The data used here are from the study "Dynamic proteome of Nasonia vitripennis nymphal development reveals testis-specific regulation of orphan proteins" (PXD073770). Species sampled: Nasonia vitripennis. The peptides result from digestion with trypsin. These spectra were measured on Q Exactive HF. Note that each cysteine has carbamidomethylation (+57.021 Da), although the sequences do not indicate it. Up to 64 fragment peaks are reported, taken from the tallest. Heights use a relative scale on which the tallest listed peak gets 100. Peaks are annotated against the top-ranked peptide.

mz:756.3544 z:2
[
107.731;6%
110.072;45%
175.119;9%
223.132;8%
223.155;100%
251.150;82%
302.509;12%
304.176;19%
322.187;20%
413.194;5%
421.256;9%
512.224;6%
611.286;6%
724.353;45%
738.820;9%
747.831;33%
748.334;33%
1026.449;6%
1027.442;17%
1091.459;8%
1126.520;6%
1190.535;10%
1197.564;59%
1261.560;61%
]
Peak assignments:
| m/z | ion |
|---|---|
| 110.072 | H immonium |
| 175.119 | y1 |
| 223.155 | a2 |
| 251.150 | b2 |
| 304.176 | b3-18 |
| 322.187 | b3 |
| 421.256 | b4 |
| 724.353 | p-64(2+) |
| 1091.459 | y9 |
| 1126.520 | y10-64 |
| 1197.564 | y11-64 |
| 1261.560 | y11 |
Best match: HIAVTNM[+15.9949]NEHSSR
Confidence: high
Other possibilities: none close
Calculated mass: 1510.6947 Da | Intensity explained: 75% | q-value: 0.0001